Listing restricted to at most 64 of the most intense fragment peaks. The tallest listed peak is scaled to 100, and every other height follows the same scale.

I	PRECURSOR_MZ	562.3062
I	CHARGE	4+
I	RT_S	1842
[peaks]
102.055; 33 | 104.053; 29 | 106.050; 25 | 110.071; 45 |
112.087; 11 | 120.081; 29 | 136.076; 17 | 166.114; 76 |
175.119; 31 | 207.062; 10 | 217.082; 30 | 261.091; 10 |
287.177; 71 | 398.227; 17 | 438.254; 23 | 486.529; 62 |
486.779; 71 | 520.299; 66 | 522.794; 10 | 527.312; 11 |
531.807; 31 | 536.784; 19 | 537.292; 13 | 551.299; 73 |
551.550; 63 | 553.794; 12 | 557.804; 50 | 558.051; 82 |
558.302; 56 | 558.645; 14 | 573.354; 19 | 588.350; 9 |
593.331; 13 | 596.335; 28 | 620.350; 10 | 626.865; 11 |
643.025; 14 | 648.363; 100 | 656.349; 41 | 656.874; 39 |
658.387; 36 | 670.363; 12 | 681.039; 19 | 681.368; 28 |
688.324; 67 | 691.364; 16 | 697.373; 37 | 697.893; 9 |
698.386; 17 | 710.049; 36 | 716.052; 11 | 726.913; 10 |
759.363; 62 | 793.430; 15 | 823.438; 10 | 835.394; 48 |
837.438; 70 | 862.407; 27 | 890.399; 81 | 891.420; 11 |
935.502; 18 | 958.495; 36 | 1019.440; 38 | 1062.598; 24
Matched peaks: {"175.119": "y1", "166.114": "y2²⁺", "573.354": "y4", "287.177": "y4²⁺", "656.874": "y12²⁺", "438.254": "y12³⁺", "520.299": "y14³⁺", "558.645": "y15³⁺", "596.335": "y16³⁺", "648.363": "y17³⁺", "486.529": "y17⁴⁺", "688.324": "b6", "835.394": "b7", "837.438": "b16²⁺", "958.495": "b18²⁺", "691.364": "b19³⁺", "697.893": "y13-NH3²⁺", "557.804": "prec-H2O⁴⁺", "558.051": "prec-NH3⁴⁺", "102.055": "imm(E)", "112.087": "imm(R-NH3)", "120.081": "imm(F)", "486.779": "y17⁴⁺+i", "558.302": "prec-NH3⁴⁺+i"}
Call: TSDRIDFVGGIRGLGELERR 0.90
Matched intensity: 52%
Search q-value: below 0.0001
Source protein: DUF1015 domain-containing protein (Amuc_0704, B2UQ06)
Position in protein: 347-366
Protein's organism: Akkermansia muciniphila
Residues whose order the peaks leave open: T1-D3, G9-E16, L17-E18
Probable second peptide in the scan: ARWLECMES, 2+, precursor 562.75. Ions: y1 106.050, b4 527.312, b5 656.349, b6 759.363, b7 890.399, b8 1019.440

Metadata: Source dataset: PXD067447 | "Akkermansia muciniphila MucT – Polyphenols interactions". This sample is of Akkermansia muciniphila ATCC BAA-835 origin. Sample conditions: strain: MucT (ATCC BAA-835); material: cells; medium: basal medium; treatment: vehicle control; time: 21 h. The enzyme used for digestion was trypsin. Peptides were fragmented with HCD and the spectra were recorded on Orbitrap Exploris 480.